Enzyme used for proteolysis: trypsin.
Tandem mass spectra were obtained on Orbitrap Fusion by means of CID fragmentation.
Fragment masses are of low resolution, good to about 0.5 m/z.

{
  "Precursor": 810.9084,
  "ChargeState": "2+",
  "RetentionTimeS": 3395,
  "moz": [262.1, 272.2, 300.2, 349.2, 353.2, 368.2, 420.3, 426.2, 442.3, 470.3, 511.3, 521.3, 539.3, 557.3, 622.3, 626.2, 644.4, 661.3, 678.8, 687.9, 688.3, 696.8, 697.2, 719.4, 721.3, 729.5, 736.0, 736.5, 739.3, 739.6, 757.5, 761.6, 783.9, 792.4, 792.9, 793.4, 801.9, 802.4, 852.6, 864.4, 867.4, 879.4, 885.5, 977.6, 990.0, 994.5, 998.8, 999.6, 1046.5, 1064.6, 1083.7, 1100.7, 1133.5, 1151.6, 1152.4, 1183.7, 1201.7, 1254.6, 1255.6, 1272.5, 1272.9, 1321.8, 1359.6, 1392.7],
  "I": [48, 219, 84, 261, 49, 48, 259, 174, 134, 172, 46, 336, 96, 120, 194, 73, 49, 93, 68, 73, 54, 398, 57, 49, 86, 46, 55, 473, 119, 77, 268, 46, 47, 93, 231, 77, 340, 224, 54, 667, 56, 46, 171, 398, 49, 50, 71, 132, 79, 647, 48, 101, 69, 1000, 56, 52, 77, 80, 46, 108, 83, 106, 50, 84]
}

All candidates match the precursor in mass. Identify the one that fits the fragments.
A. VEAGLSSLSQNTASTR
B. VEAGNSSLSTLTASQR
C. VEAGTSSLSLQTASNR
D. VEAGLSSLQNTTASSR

D - VEAGLSSLQNTTASSR.

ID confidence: 0.99
Interpreted peaks: 262.1 y2, 349.2 y3, 420.3 y4, 521.3 y5, 622.3 y6, 736.5 y7, 864.4 y8, 977.6 y9, 1064.6 y10, 1151.6 y11, 1321.8 y13, 661.3 y13 2+, 1392.7 y14, 696.8 y14 2+, 761.6 y15 2+, 300.2 b3, 470.3 b5, 557.3 b6, 644.4 b7, 757.5 b8, 885.5 b9, 999.6 b10, 1100.7 b11, 1201.7 b12, 1359.6 b14, 719.4 y7-NH3, 1046.5 y10-H2O, 687.9 y14-H2O 2+, 539.3 b6-H2O, 626.2 b7-H2O, 867.4 b9-H2O, 1083.7 b11-NH3, 1183.7 b12-H2O, 1254.6 b13-H2O, 272.2 a3, 442.3 a5, 729.5 a8, 801.9 prec-H2O 2+